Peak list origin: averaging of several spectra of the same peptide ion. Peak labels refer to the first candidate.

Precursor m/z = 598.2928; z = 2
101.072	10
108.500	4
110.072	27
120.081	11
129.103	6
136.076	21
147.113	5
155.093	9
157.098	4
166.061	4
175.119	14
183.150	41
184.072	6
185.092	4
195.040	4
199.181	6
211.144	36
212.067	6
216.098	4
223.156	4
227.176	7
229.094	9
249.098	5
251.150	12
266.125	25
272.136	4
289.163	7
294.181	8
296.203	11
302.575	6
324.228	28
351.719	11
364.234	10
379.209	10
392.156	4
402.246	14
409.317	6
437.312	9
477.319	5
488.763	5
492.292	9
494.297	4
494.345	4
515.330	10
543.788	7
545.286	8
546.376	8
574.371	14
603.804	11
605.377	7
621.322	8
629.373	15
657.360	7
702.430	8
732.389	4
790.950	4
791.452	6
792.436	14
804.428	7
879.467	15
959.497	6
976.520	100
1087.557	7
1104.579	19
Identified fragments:
120.081  immonium F
129.103  y1-H2O
136.076  immonium Y
147.113  y1
212.067  b2-NH3
229.094  b2
294.181  y2
392.156  b3
494.297  y4
657.360  y5
804.428  y6
Possible peptides:
1. NNYFYTVFK (prob. 90%)
Modifications: none | Formula: C59H78N12O15 | Calculated mass: 1194.5710 Da | Share of listed intensity explained: 12% | Backbone bonds with an ion: 6 of 8 | Residues whose order the peaks leave open: T6-V7

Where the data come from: Sample from Escherichia coli. Frag. method: HCD.